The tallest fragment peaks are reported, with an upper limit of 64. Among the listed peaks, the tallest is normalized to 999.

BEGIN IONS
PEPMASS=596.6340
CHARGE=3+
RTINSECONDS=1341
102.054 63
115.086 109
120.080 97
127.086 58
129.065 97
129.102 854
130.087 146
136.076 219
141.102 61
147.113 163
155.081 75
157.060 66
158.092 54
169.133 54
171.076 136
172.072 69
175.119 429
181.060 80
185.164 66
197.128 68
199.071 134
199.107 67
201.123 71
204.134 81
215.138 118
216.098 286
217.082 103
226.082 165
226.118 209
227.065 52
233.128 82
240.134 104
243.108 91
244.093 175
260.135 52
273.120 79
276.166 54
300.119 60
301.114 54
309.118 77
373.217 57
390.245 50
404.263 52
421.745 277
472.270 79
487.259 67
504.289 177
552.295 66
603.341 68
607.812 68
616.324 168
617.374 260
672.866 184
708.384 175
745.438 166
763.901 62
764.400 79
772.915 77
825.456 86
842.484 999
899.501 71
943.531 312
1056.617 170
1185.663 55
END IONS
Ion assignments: 175.119 is y1, 390.245 is y3, 504.289 is y4, 617.374 is y5, 745.438 is y6, 373.217 is y6 2+, 842.484 is y7, 421.745 is y7 2+, 943.531 is y8, 472.270 is y8 2+, 1056.617 is y9, 1185.663 is y10, 244.093 is b2, 301.114 is b3, 158.092 is y1-NH3, 487.259 is y4-NH3, 825.456 is y7-NH3, 763.901 is y14-H2O 2+, 764.400 is y14-NH3 2+, 226.082 is b2-H2O, 227.065 is b2-NH3, 216.098 is a2, 273.120 is a3, 172.072 is int. GN, 197.128 is int. IT-H2O, 199.071 is int. SE-H2O, 199.107 is int. TP, 215.138 is int. IT, 217.082 is int. SE, 226.118 is int. PQ, 102.054 is E immonium
Sequence: NEGNTSEITPQINSKR - very high, 99%
Formula: C72H122N24O29; Calculated mass: 1786.8810 Da; Intensity explained: 56%; Bond coverage: 11 of 15; Residues the ladder does not order: N1-E2, N4-S6, S14-K15

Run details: The method of fragmentation was HCD. Sample: chemically synthesised peptides.